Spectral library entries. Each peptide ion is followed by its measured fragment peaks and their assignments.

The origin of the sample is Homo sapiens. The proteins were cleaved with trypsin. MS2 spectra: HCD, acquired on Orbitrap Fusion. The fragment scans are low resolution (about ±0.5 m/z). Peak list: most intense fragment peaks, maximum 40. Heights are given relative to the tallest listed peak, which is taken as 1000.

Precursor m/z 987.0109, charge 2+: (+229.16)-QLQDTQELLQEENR
175.2 318 = y1
188.2 99
230.3 915
247.2 117
272.2 175 = y2-NH3
289.2 410 = y2
330.3 391 = a1
358.3 1000 = b1
359.3 98 = b1 M+1
418.2 219 = y3
443.4 127 = a2
471.3 387 = b2
472.2 103 = b2 M+1
547.3 103 = y4
599.4 333 = b3
675.4 154 = y5
714.5 613 = b4
715.4 130 = b4 M+1
788.5 169 = y6
815.5 188 = b5
901.5 260 = y7
943.6 210 = b6
978.4 236
1030.6 137 = y8
1044.7 98 = a7
1072.6 588 = b7
1158.6 143 = y9
1185.7 298 = b8
1259.7 711 = y10
1260.7 168 = y10 M+1
1298.8 167 = b9
1374.8 275 = y11
1485.9 115
1502.8 211 = y12
1615.9 321 = y13
1815.0 208
1816.0 319
1816.9 182
1818.0 184
1819.0 258
Certainty: 99%

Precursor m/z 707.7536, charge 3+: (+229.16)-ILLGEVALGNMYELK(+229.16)
230.2 346
286.0 140
315.3 130 = a1
343.3 264 = b1
376.3 1000 = y1
377.4 304 = y1 M+1
388.0 130
473.3 332
489.4 457 = y2
490.4 284
505.3 156
509.0 171
512.3 131
520.1 177 = b8²⁺
537.4 132
569.2 235
570.4 192
582.5 156
583.3 134
603.3 183
618.4 709 = y3
619.3 143 = y3 M+1
620.5 128
645.0 185
698.5 127
715.7 181
755.6 700 = b5
756.6 370 = b5 M+1
775.4 132
781.5 624 = y4
782.4 213 = y4 M+1
810.9 136
813.6 131
837.9 131
854.5 368 = b6
855.7 334
890.6 137
912.6 163 = y5
925.6 483 = b7
926.7 540
Certainty: 99%